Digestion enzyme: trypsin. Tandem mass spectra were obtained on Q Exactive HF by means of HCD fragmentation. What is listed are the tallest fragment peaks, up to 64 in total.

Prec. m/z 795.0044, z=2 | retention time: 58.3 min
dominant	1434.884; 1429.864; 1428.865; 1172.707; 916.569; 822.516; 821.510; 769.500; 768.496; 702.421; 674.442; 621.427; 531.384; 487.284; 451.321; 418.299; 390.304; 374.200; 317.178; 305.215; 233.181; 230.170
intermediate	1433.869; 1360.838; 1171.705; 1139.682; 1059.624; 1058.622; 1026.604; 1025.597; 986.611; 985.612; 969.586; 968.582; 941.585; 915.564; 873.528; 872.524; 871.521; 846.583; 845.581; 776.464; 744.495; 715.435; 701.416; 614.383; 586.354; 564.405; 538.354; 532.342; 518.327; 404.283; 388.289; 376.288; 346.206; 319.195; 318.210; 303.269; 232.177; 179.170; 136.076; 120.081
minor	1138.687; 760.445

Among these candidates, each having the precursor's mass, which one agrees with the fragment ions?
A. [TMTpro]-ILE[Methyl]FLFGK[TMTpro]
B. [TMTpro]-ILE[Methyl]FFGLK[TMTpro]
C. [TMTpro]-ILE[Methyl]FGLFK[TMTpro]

B, i.e. [TMTpro]-ILE[Methyl]FFGLK[TMTpro].

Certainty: 90%
Ion assignments: 418.299 = b1, 451.321 = y1, 305.215 = cleaved tag, 390.304 = a1, 531.384 = b2, 674.442 = b3, 621.427 = y3, 821.510 = b4, 768.496 = y4, 586.354 = y7^2, 564.405 = y2, 915.564 = y5, 968.582 = b5, 1171.705 = y7, 1025.597 = b6, 120.081 = imm. F, 1058.622 = y6, 1138.687 = b7